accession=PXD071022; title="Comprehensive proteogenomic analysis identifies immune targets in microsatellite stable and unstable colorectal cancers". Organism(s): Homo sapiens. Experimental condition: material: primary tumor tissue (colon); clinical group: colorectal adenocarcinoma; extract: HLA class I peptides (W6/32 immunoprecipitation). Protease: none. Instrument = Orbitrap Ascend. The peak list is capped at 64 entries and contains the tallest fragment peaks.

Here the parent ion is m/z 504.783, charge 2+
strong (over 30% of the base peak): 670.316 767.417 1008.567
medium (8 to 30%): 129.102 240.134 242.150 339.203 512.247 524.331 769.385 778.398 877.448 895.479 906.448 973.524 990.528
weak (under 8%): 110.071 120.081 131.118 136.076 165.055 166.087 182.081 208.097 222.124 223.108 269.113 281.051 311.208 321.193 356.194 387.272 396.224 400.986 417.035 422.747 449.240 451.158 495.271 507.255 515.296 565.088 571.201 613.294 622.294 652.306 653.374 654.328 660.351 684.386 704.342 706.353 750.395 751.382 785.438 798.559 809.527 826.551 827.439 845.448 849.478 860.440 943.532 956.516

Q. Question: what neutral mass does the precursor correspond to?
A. With 1.00728 as the proton mass, (m/z − 1.00728) × 2 = 1007.551 Da.

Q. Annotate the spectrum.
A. y3 +RVL 387.272; y4 +H 524.331; y5 +E 653.374; y6 +N 767.417; y7 +Q 895.479; b2 +LQ 242.150; b3 +N 356.194; b5 +EH 622.294; b6 +R 778.398; y6-17 750.395; b7-17 860.440; precursor 1008.567; imm H 110.071

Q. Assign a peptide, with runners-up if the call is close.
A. LQNEHRVL
Estimated probability: 0.99
Could also be: none close